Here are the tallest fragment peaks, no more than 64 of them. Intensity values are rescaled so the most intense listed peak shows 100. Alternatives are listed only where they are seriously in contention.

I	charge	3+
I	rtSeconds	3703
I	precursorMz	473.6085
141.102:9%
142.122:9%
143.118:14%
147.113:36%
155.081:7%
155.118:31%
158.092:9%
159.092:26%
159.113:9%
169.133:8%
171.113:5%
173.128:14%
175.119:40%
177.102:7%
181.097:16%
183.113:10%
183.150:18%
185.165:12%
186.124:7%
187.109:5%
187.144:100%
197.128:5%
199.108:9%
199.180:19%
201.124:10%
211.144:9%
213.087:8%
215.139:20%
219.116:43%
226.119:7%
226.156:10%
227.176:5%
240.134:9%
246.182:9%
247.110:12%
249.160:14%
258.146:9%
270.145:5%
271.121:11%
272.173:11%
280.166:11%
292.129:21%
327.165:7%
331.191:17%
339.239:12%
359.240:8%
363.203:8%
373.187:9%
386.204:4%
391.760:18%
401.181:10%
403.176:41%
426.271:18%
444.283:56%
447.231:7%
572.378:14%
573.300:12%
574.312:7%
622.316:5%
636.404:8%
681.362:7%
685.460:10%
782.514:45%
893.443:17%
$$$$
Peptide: M[+15.9949]VSGFVPLKPTVK
Confidence: 99%
Calculated monoisotopic mass: 1417.8003 Da | Intensity explained: 34% | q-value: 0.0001 | Organism: Equus caballus | Stretches of unproven order: M1-V2, S3-V6, P10-T11
Interpreted peaks:
y1: 147.113
b2-CH4SO: 183.113
a2: 219.116
y2: 246.182
b2: 247.110
b3-CH4SO: 270.145
internal SGF: 292.129
b4-CH4SO: 327.165
internal PLK: 339.239
y7 2+: 391.760
y4-H2O: 426.271
y4: 444.283
y5: 572.378
b6-CH4SO: 573.300
internal PLKPTV: 636.404
y6: 685.460
y7: 782.514

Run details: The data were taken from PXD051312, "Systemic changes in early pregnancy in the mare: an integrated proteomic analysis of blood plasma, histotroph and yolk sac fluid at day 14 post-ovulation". The analysed material came from Equus caballus. The study examines systemic proteome changes in early equine pregnancy by comparing blood plasma from pregnant and non-pregnant Thoroughbred mares at day 14 after ovulation. Plasma results were aligned with proteomes of uterine fluid (histotroph) and conceptus yolk sac fluid from 14-day pregnant mares. For digestion, trypsin was used. The data were collected using HCD fragmentation.